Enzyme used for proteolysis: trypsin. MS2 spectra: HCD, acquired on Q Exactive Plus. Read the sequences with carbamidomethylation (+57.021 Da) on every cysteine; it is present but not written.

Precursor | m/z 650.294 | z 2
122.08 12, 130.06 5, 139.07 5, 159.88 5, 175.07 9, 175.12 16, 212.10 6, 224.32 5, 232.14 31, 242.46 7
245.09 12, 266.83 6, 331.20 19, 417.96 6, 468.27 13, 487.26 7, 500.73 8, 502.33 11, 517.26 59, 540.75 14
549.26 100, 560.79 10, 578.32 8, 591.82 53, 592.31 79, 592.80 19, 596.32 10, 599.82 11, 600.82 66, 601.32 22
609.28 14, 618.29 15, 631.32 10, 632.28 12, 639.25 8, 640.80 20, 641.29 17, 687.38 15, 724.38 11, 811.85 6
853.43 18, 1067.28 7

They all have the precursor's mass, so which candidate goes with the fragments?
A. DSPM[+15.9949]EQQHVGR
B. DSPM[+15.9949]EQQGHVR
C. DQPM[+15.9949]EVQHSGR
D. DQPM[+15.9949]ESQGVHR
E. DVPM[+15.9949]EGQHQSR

Chosen: A (DSPM[+15.9949]EQQHVGR).

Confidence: secure
Interpreted peaks: 175.07 [a2]; 175.12 [y1]; 232.14 [y2]; 331.20 [y3]; 468.27 [y4]; 500.73 [y8++]; 517.26 [y9-CH4SO++]; 540.75 [y9-NH3++]; 549.26 [y9++]; 596.32 [y5]; 618.29 [parent-CH4SO++]; 641.29 [parent-H2O++]; 724.38 [y6]; 853.43 [y7]